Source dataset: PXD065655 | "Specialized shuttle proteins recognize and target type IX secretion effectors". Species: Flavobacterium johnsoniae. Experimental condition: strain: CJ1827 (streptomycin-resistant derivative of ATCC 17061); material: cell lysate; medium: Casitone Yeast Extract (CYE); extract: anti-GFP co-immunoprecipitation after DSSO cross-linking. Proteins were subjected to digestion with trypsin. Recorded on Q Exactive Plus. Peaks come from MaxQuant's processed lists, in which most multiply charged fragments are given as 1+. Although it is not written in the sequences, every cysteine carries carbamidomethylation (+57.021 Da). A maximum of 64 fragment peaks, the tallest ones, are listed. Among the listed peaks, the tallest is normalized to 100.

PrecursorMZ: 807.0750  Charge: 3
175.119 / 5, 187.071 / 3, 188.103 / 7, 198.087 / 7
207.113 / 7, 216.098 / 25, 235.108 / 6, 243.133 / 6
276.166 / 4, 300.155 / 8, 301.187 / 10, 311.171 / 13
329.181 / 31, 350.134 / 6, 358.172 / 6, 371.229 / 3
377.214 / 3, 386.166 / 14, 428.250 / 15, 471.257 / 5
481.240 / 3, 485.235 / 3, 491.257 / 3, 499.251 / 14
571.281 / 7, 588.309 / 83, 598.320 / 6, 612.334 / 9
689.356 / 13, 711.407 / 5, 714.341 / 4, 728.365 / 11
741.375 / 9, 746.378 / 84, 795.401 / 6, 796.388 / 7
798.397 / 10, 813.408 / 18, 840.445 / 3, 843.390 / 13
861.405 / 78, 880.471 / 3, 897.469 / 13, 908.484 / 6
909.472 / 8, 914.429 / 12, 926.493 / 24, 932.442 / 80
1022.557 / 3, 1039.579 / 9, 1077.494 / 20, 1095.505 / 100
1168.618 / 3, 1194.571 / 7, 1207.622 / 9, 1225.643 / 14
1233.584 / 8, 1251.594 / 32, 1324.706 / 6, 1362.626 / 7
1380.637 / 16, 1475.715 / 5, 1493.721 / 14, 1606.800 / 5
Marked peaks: 175.12 y1; 276.17 y2; 377.21 y3; 491.26 y4; 588.31 y5; 689.36 y6; 746.38 y7; 861.41 y8; 932.44 y9; 1095.51 y10; 1194.57 y11; 1251.59 y12; 1380.64 y13; 1493.72 y14; 1606.80 y15; 216.10 b2; 329.18 b3; 428.25 b4; 714.34 b8; 813.41 b9; 926.49 b10; 1039.58 b11; 1168.62 b12; 1225.64 b13; 1324.71 b14; 571.28 y5-17; 728.37 y7-18; 843.39 y8-18; 914.43 y9-18; 1077.49 y10-18; 1233.58 y12-18; 1362.63 y13-18; 1475.72 y14-18; 198.09 b2-18; 311.17 b3-18; 795.40 b9-18; 796.39 b9-17; 908.48 b10-18; 909.47 b10-17; 1022.56 b11-17; 1207.62 b13-18; 188.10 a2; 301.19 a3; 187.07 EG internal; 207.11 YA-28 internal; 235.11 YA internal; 243.13 LE internal; 300.16 LEG internal; 350.13 YAD internal
Likeliest peptide: NTLVN(+0.98)GGGVILEGVYADGTPNTTR
ID confidence: 95%
Also possible: -
Formula: C103H167N29O38 | Theoretical neutral mass: 2418.2027 Da | Mass error: +0.2 ppm | Explained intensity: 89% | From protein: SusC-like TonB-dependent receptor (Fjoh_0403, A5FMY7) | Species: Flavobacterium johnsoniae | Observed mass: 2418.203 Da | Order taken from the database: N1-T2, N5-G8